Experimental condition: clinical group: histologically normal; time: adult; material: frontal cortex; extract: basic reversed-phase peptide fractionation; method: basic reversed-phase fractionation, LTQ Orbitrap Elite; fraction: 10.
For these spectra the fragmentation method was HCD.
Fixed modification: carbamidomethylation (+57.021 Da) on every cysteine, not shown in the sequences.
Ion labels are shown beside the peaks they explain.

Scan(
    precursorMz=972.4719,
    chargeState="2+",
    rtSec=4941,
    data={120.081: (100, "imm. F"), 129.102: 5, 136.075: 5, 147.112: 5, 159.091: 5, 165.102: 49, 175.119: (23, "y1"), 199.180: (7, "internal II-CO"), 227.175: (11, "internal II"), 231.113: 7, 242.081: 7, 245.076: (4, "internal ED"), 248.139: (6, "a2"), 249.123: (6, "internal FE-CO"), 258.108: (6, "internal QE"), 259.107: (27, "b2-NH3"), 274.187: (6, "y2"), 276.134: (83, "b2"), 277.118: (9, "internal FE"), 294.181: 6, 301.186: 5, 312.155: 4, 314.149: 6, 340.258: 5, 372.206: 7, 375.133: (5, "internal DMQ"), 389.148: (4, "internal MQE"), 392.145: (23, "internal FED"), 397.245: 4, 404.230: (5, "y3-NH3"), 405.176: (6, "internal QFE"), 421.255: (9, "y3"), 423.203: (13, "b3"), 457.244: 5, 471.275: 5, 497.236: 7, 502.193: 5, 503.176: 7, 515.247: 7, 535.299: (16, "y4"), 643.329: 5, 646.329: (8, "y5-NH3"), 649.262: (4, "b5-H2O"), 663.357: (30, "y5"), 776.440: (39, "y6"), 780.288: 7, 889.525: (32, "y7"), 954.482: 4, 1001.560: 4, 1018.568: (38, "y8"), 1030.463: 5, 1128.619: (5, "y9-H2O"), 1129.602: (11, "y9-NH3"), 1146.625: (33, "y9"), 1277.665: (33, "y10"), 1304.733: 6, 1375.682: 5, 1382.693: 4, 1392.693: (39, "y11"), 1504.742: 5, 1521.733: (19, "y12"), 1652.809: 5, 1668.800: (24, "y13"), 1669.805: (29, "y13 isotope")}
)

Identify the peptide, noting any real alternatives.
  FQFEDMQEIIQNFVR [almost certain]